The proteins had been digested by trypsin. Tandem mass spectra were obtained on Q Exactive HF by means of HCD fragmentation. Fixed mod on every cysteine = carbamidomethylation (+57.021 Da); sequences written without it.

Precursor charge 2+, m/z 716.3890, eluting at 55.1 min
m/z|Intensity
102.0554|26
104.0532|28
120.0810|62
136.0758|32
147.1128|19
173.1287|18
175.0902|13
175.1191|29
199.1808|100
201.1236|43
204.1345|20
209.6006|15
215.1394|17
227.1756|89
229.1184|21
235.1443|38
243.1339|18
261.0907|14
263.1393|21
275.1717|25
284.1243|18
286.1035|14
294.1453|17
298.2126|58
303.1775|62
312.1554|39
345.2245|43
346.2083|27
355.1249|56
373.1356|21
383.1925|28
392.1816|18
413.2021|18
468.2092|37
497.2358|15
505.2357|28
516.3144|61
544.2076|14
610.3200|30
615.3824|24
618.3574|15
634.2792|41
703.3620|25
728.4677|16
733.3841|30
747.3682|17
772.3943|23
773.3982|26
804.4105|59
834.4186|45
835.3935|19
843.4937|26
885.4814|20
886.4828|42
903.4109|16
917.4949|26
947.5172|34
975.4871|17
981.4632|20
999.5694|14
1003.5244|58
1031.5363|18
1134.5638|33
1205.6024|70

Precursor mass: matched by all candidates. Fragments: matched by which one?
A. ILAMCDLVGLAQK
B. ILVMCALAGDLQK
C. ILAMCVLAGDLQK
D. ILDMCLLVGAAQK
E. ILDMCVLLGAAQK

Chosen: A (ILAMCDLVGLAQK). Matched b and y ions: 12 for A, 5 for B, 8 for C, 5 for D and 5 for E.

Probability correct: 99%
Fragment matches: 147.1128: y1, 275.1717: y2, 346.2083: y3, 516.3144: y5, 615.3824: y6, 728.4677: y7, 843.4937: y8, 1003.5244: y9, 1134.5638: y10, 1205.6024: y11, 227.1756: b2, 298.2126: b3, 199.1808: a2, 104.0532: imm M